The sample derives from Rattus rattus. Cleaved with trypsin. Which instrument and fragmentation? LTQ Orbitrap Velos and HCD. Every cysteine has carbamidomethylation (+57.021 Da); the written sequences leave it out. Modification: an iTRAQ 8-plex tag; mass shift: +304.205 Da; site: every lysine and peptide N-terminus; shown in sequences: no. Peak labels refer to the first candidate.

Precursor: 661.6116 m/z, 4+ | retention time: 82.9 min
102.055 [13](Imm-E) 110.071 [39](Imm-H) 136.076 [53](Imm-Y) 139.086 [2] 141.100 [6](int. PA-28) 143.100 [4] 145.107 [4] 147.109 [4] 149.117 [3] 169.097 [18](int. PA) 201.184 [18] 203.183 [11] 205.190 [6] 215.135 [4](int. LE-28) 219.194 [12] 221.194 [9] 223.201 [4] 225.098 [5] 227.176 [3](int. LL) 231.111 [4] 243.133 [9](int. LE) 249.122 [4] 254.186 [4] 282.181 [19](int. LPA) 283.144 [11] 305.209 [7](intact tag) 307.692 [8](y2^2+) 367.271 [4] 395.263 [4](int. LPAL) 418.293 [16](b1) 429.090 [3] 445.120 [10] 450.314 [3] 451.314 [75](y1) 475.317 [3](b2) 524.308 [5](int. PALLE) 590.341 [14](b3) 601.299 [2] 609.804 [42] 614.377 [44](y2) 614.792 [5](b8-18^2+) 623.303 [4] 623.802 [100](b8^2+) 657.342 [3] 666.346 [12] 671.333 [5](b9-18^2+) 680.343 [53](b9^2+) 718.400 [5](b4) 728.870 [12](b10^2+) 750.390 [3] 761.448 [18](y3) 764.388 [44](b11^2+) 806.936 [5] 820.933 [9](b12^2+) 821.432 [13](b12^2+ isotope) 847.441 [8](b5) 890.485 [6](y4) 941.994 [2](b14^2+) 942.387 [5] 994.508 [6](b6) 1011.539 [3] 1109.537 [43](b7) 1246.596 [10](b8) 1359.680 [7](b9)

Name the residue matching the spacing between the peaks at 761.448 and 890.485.
Measured gap 129.037 versus residue mass 129.043: a match to glutamate (E).

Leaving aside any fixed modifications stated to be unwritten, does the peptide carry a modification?
None.

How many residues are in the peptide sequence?
It contains 17 residues.

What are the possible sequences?
IGDQEFDHLPALLEFYK
How sure: secure, 99%

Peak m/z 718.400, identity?
mz=718.400; ion=b4; description=the first 4 residues (IGDQ), charge 1+